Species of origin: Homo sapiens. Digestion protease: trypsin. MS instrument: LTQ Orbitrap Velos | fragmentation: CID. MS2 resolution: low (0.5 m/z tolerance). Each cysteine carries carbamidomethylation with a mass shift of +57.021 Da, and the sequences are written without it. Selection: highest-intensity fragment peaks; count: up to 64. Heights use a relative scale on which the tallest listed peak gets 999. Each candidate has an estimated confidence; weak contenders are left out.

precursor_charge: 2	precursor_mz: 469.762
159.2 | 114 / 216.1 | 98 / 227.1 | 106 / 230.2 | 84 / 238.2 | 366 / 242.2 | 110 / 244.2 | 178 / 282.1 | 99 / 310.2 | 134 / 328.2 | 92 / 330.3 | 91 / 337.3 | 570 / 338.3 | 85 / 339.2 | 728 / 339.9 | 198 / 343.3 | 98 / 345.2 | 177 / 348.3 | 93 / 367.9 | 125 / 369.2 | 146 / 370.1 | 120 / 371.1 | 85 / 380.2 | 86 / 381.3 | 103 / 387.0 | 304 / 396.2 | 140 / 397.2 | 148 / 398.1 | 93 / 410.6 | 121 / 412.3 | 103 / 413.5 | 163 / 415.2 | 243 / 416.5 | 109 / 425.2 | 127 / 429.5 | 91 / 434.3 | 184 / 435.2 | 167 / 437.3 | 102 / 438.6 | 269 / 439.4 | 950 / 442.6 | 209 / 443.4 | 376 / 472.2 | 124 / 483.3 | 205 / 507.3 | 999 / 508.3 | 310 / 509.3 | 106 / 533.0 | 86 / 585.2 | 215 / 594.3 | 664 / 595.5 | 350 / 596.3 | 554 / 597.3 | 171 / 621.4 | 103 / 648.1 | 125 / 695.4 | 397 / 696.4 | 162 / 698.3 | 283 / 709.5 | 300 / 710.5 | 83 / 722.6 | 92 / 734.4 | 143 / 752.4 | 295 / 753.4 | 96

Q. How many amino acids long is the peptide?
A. The peptide has 9 residues.

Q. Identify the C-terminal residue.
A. That is arginine (R).

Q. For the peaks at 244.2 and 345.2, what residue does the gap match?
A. The step is 101.0; threonine (T) has residue mass 101.0 and matches it.

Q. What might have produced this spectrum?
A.
- WGTSGLVGR(+6.02) - very strong

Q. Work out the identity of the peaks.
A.
ion	m/z
a2	216.1
y2	238.2
b2	244.2
y3	337.3
b3	345.2
y5	507.3
y5 M+1	508.3
y6	594.3
y7	695.4
y7 M+1	696.4
y8	752.4
y8 M+1	753.4

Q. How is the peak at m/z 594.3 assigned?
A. m/z 594.3 is identified as y6, representing the last 6 residues (SGLVGR), charge 1+.

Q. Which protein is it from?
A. Myoferlin (MYOF, Q9NZM1), residues 874 to 882.